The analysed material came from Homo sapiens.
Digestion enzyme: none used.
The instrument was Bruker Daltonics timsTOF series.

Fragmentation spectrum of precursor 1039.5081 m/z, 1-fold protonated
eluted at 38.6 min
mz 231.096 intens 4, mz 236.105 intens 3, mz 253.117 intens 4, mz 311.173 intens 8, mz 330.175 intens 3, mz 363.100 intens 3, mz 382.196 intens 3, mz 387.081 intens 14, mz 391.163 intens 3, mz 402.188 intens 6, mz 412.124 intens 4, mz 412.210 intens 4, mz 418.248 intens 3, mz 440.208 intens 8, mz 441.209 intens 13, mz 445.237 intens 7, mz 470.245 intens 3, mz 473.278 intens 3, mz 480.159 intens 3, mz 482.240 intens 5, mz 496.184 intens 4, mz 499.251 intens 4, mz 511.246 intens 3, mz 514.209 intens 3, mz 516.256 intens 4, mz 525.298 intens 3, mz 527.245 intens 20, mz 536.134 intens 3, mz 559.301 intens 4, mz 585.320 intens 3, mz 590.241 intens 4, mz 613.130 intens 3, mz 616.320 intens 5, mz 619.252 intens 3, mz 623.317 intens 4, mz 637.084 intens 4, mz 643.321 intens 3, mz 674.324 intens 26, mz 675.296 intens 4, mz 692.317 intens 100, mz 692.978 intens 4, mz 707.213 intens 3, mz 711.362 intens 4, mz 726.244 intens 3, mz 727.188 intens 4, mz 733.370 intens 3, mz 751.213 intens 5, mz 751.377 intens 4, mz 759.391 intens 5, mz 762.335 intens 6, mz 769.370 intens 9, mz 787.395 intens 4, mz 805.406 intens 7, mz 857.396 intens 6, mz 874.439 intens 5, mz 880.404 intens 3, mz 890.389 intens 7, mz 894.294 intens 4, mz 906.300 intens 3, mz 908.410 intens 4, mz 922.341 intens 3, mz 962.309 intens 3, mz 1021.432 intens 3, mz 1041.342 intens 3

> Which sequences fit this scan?
AYLPVNESF (99%)

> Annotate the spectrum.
{"253.12": "y_2", "311.17": "internal PVN", "440.21": "internal PVNE", "445.24": "b_4", "473.28": "internal YLPV", "496.18": "y_4", "527.25": "internal PVNES", "674.32": "y_6-18", "675.30": "y_6-17", "692.32": "y_6", "759.39": "a_7", "769.37": "b_7-18", "787.40": "b_7", "805.41": "y_7", "857.40": "b_8-17", "874.44": "b_8"}

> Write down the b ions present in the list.
b4, b7 and b8.

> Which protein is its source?
Elongation factor 2 (EEF2, P13639), residues 786 to 794.